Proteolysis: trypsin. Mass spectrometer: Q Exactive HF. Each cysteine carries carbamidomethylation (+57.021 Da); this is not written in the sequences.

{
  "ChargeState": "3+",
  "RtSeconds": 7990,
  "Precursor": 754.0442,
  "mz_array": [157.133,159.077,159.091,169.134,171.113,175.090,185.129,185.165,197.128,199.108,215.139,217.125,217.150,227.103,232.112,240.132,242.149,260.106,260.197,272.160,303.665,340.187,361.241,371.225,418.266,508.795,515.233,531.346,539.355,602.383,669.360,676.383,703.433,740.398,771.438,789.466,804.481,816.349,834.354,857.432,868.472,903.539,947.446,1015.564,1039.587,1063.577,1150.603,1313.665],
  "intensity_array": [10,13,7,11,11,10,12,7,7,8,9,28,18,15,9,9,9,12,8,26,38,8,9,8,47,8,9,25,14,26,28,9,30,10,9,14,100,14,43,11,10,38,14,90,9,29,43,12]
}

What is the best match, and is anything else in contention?
1. VCASTLSDIYSCVTTAIGTLK	99%

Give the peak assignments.
157.133 internal AI-CO, 171.113 internal IG, 185.129 internal AI, 197.128 internal TL-H2O, 215.139 internal TL, 232.112 a2, 242.149 internal AIG, 260.106 b2, 260.197 y2, 361.241 y3, 418.266 y4, 531.346 y5, 602.383 y6, 703.433 y7, 804.481 y8, 816.349 b8-H2O, 834.354 b8, 903.539 y9, 947.446 b9, 1063.577 y10, 1150.603 y11, 1313.665 y12
Likely interfering peptide: SALVIDEELYLPELSLDTLK, charge 3, m/z 754.41; its peaks: 159.077 b2, 272.160 b3, 371.225 b4, 676.383 y6, 789.466 y7, 1015.564 y9